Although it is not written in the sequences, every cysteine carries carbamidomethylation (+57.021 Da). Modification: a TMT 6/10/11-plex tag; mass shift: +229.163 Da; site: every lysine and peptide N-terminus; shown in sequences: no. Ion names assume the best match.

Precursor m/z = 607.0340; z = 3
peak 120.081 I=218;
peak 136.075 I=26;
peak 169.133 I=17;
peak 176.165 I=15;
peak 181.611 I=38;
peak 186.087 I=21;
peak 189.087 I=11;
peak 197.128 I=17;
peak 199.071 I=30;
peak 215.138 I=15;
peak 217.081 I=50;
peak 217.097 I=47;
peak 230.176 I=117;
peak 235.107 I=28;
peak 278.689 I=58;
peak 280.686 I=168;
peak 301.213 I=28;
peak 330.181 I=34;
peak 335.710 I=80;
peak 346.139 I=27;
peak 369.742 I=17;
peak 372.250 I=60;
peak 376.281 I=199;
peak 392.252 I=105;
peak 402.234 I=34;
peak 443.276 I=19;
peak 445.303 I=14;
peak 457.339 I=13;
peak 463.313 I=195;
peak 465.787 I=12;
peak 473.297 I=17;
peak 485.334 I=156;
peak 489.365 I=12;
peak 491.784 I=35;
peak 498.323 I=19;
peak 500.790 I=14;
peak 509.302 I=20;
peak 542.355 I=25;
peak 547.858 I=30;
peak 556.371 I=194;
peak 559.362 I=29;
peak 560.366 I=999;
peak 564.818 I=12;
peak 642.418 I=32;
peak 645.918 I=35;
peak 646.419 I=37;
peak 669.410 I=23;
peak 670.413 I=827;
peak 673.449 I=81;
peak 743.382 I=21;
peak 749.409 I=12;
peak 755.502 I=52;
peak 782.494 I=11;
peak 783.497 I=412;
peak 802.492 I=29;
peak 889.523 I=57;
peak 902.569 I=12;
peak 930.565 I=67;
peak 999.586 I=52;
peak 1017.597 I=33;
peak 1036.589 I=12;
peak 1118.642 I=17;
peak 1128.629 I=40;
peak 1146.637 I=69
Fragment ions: 376.281 (y1); 463.313 (y2); 560.366 (y3); 280.686 (y3^2); 673.449 (y4); 802.492 (y5); 889.523 (y6); 1036.589 (y7); 301.213 (b1); 372.250 (b2); 485.334 (b3); 556.371 (b4); 670.413 (b5); 783.497 (b6); 930.565 (b7); 1017.597 (b8); 1146.637 (b9); 445.303 (y2-H2O); 542.355 (y3-H2O); 999.586 (b8-H2O); 1128.629 (b9-H2O); 457.339 (a3); 642.418 (a5); 755.502 (a6); 902.569 (a7); 1118.642 (a9); 186.087 (internal AN); 189.087 (internal SE-CO); 199.071 (internal SE-H2O); 217.081 (internal SE); 217.097 (internal FS-H2O); 235.107 (internal FS); 120.081 (Imm-F)
ID: AALANLFSELPSK (medium, 65%); AALANIFSELPSK (very low, 35%)
These differ only by I and L, which have the same mass.
Precursor neutral mass: 1818.080 Da

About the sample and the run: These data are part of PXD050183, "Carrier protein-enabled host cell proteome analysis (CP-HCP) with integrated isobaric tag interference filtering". The specimen is from Escherichia coli. Experimental condition: strain: DH5-alpha; material: cell lysate digest; medium: LB broth. The digestion used trypsin. Spectra were recorded on Orbitrap Fusion using HCD fragmentation.